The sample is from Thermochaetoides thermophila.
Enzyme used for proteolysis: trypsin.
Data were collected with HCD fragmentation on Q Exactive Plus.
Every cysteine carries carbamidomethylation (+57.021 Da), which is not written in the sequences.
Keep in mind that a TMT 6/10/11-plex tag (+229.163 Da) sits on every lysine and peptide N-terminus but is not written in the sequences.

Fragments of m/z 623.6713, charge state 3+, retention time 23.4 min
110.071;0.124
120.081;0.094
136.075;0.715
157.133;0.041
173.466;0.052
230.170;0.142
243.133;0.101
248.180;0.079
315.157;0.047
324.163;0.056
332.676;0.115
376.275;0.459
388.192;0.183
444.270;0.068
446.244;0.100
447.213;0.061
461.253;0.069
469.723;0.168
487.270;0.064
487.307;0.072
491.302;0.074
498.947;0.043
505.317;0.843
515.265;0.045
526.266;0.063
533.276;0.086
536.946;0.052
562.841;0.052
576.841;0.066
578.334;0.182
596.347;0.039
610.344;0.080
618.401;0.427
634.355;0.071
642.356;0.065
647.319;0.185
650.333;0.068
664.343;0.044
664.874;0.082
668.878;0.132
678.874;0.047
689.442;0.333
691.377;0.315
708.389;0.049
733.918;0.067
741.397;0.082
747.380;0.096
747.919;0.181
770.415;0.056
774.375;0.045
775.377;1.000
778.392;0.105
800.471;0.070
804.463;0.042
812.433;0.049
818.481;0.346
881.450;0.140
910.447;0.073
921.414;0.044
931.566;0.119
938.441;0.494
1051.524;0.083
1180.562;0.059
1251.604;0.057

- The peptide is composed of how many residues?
  Its length is 12 residues.

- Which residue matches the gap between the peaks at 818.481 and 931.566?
  Gap 113.085: leucine or isoleucine (L/I), residue mass 113.084.

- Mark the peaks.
  y(1) +K 376.275 | y(2) +E 505.317 | y(3) +I 618.401 | y(4) +A 689.442 | y(5) +E 818.481 | y(6) +L 931.566 | b(2) +SE 446.244 | b(3) +S 533.276 | b(4) +N 647.319 | b(5) +Q 775.377 | b(6) +Y 938.441 | b(7) +L 1051.524 | b(8) +E 1180.562 | b(9) +A 1251.604 | y(2)-H2O 487.307 | y(5)-H2O 800.471 | b(3)-H2O 515.265 | b(6)-NH3 921.414 | a(5) 747.380 | a(6) 910.447 | LE internal 243.133 | Imm-Y 136.075 | intact tag 230.170

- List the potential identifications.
  - SESNQYLEAIEK (99%)

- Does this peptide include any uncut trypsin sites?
  No site was missed.

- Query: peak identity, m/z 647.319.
  The peak at m/z 647.319 is b(4): the first 4 residues (SESN), charge 1+.

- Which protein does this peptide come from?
  Peroxisomal hydratase-dehydrogenase-epimerase (CTHT_0039010, G0S3V4, Chaetomium thermophilum), residues 603 to 614.